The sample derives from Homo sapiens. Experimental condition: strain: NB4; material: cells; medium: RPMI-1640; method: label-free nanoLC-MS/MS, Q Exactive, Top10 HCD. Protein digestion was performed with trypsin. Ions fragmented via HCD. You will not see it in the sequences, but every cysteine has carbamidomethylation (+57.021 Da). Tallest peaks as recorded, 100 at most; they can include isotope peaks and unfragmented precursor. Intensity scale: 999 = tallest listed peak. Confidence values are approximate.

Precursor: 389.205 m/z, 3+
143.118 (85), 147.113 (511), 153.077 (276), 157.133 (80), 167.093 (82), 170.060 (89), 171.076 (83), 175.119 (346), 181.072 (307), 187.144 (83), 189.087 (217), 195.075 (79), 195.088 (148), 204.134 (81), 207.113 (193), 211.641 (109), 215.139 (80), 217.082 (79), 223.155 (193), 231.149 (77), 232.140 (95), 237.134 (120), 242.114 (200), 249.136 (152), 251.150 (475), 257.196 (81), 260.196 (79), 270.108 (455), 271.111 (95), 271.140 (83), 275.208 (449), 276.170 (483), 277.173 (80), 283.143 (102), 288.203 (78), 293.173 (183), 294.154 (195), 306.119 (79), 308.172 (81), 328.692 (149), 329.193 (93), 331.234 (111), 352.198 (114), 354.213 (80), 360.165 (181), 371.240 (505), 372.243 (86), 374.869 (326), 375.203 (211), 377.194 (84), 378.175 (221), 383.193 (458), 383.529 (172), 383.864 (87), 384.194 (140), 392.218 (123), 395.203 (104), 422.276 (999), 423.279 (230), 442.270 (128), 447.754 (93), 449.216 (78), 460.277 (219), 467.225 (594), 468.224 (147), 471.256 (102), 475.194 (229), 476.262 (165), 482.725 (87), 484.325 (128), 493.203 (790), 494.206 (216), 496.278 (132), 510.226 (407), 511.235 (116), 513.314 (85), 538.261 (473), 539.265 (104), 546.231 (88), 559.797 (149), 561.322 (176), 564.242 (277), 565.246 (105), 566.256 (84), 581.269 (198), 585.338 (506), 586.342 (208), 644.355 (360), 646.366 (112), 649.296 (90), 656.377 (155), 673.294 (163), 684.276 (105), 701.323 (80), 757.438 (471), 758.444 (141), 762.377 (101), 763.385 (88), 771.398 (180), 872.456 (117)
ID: [+43.0058]-HLTDAYFKK (confidence 99%)
Modified residues: carbamylation on the N-terminus
Calculated monoisotopic mass: 1164.5928 Da
Share of listed intensity explained: 28%
Protein match: Large ribosomal subunit protein eL6 (RPL6, Q02878)
Observed mass: 1164.593 Da
Assigned peaks:
147.113: y1
153.077: a1
181.072: b1
211.641: y3^2
257.196: y2-H2O
275.208: y2
293.173: y4^2
294.154: b2
328.692: y5^2
329.193: y5^2 iso1
377.194: b3-H2O
395.203: b3
422.276: y3
423.279: y3 iso1
510.226: b4
581.269: b5
585.338: y4
586.342: y4 iso1
656.377: y5
771.398: y6
872.456: y7